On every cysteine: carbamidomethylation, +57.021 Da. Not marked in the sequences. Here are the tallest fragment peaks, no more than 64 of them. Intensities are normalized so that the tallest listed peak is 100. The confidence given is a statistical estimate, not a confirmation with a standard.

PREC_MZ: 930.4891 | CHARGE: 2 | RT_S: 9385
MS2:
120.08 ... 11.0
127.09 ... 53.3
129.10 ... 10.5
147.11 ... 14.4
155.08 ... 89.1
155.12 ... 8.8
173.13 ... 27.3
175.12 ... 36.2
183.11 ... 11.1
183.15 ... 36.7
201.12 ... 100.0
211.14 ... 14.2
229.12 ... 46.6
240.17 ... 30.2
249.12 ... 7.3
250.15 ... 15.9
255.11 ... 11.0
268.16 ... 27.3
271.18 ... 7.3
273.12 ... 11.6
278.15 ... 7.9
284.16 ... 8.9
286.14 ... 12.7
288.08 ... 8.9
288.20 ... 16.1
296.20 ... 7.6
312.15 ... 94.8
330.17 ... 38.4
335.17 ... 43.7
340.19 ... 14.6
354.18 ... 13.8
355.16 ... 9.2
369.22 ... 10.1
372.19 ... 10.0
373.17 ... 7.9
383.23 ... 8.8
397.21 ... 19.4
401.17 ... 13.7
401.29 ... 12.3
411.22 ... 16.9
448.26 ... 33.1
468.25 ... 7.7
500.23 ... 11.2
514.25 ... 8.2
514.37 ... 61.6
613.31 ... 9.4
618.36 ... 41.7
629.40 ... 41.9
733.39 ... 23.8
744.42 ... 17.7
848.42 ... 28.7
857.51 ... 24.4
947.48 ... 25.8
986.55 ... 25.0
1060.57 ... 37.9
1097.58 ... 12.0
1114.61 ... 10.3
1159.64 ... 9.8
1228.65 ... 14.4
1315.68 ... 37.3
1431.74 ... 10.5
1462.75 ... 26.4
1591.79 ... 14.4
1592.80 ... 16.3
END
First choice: DLTVGNTVLVDDGLIGMK - 0.99
Mods: none
Formula: C80H138N20O28S
Calculated mass: 1858.9710 Da
Error: -4.0 ppm
Explained intensity: 43%
Bond coverage: 12 of 17
Taxon: Proteus mirabilis
Measured neutral mass: 1858.964 Da
Peak annotations: 147.11: y1, 278.15: y2, 335.17: y3, 448.26: y4, 618.36: y6, 733.39: y7, 848.42: y8, 947.48: y9, 1060.57: y10, 1159.64: y11, 229.12: b2, 330.17: b3, 129.10: y1-H2O, 312.15: b3-H2O, 411.22: b4-H2O, 468.25: b5-H2O, 201.12: a2, 255.11: int(GNT-H2O), 273.12: int(GNT), 286.14: int(DGL), 288.08: int(DDG), 372.19: int(TVGN), 401.17: int(DDGL)
Another precursor seems to contribute: GPIEFSNQELDDLIIR/2 at m/z 929.98, with 155.08: b2, 175.12: y1, 268.16: b3, 288.20: y2, 397.21: b4, 401.29: y3, 514.37: y4, 629.40: y5, 744.42: y6, 857.51: y7, 986.55: y8, 1114.61: y9, 1228.65: y10, 1315.68: y11, 1462.75: y12, 1591.79: y13

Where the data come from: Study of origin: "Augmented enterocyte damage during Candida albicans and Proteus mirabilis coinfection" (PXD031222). Species listed for the study: Candida albicans and Proteus mirabilis HI4320. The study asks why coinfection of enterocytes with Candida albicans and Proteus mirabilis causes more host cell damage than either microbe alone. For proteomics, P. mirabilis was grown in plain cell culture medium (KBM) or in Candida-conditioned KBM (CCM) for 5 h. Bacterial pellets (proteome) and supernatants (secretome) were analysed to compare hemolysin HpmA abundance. Digested with trypsin. The mass spectrometer was Q Exactive HF.